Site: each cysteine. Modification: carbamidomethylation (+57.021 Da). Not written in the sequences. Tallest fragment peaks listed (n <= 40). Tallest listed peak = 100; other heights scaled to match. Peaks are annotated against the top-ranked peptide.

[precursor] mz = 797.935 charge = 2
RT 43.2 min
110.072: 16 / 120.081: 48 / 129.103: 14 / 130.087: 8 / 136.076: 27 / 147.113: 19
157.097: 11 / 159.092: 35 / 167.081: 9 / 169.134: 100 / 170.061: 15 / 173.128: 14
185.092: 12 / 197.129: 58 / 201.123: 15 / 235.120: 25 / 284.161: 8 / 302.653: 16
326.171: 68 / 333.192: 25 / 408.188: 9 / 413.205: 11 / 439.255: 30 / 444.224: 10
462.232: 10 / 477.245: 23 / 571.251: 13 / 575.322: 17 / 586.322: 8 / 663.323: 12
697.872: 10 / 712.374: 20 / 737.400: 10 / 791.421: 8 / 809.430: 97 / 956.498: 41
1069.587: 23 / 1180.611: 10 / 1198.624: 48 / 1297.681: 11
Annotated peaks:
- y1+, 147.11
- y2+, 333.19
- y3+, 462.23
- y4+, 575.32
- y5+, 712.37
- y6+, 809.43
- y7+, 956.50
- y8+, 1069.59
- y9+, 1198.62
- y10+, 1297.68
- y11++, 697.87
- b2+, 201.12
- y1-H2O+, 129.10
- y1-NH3+, 130.09
- y3-H2O+, 444.22
- y6-H2O+, 791.42
- y9-H2O+, 1180.61
- a2+, 173.13
- internal SP-CO, 157.10
- internal SP-H2O, 167.08
- internal PV-CO, 169.13
- internal SP, 185.09
- internal PV, 197.13
- internal PH, 235.12
- internal SPV, 284.16
- internal PVE, 326.17
- internal SPVE, 413.21
- internal PVEL, 439.26
- internal PHLE, 477.25
- internal PVELF, 586.32
- internal PHLEW, 663.32
- imm(H), 110.07
- imm(F), 120.08
- imm(W), 159.09
Top hit: LSPVELFPHLEWK
Confidence: 99%
Other possibilities: -
Modified residues: none | Formula: C78H115N17O19 | Matched intensity: 91% | Bond coverage: 11 of 12 | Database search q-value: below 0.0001 | Organism: Echinococcus multilocularis | Precursor neutral mass: 1593.855 Da | Order not fixed by the main ion series: L1-S2

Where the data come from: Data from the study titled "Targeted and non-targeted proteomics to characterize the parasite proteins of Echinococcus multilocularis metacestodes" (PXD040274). Species sampled: Echinococcus multilocularis. The protein sample was treated with trypsin for digestion. Frag. method: HCD.